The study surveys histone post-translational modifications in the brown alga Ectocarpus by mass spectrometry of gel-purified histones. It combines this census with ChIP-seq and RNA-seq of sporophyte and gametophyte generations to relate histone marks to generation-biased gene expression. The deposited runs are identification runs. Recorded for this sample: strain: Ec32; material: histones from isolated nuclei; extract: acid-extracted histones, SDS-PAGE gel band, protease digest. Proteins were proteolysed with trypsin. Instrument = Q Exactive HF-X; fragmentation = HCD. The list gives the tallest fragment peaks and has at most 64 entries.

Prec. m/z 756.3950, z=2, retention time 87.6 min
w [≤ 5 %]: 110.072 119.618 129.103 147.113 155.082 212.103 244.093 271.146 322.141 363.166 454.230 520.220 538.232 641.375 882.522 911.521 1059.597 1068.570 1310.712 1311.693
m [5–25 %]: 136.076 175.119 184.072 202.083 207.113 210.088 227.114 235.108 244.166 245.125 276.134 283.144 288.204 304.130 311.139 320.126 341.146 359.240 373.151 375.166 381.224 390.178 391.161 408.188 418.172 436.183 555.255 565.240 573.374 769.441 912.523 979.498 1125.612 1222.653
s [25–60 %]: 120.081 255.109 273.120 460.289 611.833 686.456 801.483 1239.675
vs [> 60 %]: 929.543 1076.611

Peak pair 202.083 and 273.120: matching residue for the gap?
The gap equals 71.037 and corresponds to alanine (A), which has a residue mass of 71.037.

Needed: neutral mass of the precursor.
Neutral mass = 2 × (m/z − 1.00728) = 1510.775 Da.

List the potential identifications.
GGSAYFQDLITALR
Posterior probability: 99%

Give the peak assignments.
120.081 = imm(F), 136.076 = imm(Y), 175.119 = y_1, 184.072 = b_3-H2O, 202.083 = b_3, 207.113 = AY-CO internal, 235.108 = AY internal, 244.093 = QD internal, 245.125 = a_4, 255.109 = b_4-H2O, 273.120 = b_4, 276.134 = FQ internal, 283.144 = YF-CO internal, 288.204 = y_2, 304.130 = SAY-H2O internal, 311.139 = YF internal, 322.141 = SAY internal, 359.240 = y_3, 391.161 = FQD internal, 408.188 = a_5, 418.172 = b_5-H2O, 436.183 = b_5, 460.289 = y_4, 565.240 = b_6-H2O, 573.374 = y_5, 611.833 = y_10-NH3²⁺, 686.456 = y_6, 801.483 = y_7, 912.523 = y_8-NH3, 929.543 = y_8, 1076.611 = y_9, 1222.653 = y_10-NH3, 1239.675 = y_10, 1310.712 = y_11